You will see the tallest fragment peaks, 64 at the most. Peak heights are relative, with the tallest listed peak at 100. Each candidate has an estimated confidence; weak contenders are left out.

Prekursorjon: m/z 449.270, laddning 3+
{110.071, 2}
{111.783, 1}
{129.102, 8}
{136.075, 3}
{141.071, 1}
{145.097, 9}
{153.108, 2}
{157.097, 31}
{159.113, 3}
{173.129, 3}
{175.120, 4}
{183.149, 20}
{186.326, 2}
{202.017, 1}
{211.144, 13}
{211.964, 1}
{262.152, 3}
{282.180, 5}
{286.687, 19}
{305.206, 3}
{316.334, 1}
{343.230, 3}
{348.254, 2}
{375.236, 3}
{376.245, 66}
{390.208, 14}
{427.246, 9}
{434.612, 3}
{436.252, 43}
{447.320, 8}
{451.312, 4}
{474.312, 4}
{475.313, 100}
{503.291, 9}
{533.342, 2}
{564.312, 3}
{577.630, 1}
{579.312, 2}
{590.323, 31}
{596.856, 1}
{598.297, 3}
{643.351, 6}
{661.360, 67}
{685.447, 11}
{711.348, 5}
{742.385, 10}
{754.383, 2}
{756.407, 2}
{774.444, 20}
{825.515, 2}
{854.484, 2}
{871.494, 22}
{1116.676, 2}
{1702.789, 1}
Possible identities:
1. [+304.2054]-LGPLADRSGR, probability 90%
Modified residues: an iTRAQ 8-plex tag on the N-terminus
Calculated mass: 1344.7781 Da
Backbone bonds with an ion: 6 of 9
Identified fragments: 175.120 is y1+, 590.323 is y5+, 661.360 is y6+, 774.444 is y7+, 436.252 is y8++, 475.313 is b2+, 685.447 is b4+, 871.494 is b6+, 643.351 is y6-H2O+, 756.407 is y7-H2O+, 854.484 is y8-NH3+, 427.246 is y8-H2O++, 447.320 is a2+, 183.149 is PL-CO internal, 211.144 is PL internal

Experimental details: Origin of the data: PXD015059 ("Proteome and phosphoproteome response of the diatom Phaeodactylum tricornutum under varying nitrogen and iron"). The sample was taken from Phaeodactylum tricornutum. The sample: material: cells; fraction: fraction 2. MS used: LTQ Orbitrap Velos.